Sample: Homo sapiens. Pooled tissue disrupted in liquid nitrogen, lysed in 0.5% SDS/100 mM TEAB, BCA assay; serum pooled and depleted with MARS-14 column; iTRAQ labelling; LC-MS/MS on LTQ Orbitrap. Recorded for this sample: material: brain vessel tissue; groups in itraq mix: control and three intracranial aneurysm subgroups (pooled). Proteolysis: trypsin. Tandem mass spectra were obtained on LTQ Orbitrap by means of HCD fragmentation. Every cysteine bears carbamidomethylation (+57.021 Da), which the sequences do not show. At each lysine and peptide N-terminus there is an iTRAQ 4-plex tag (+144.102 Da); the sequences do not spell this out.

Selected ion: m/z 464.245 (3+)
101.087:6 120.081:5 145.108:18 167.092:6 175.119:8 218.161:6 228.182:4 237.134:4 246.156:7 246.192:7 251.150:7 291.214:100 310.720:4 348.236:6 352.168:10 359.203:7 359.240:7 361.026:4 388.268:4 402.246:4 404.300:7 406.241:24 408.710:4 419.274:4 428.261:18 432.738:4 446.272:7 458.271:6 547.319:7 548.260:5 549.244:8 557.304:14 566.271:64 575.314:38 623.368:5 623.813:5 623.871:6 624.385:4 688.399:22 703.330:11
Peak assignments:
mz,ion
291.214,y1
406.241,y2
566.271,y3
703.330,y4
352.168,y4^2
408.710,y5^2
246.156,b1
359.240,b2
446.272,b3
575.314,b4
688.399,b5
548.260,y3-H2O
549.244,y3-NH3
428.261,b3-H2O
557.304,b4-H2O
218.161,a1
547.319,a4
251.150,internal LH
145.108,cleaved tag
Top hit: TLSELHCDK [0.99]
Chemical formula: C53[13C]6H99N15[15N]2O19S
Matched intensity: 78%
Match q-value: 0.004
Protein match: Hemoglobin subunit beta (HBB, P68871)
Protein positions: 88-96
Taxon: Homo sapiens
Observed mass: 1389.713 Da
Peptide ends: one end was not made by the enzyme
Residues whose order the peaks leave open: none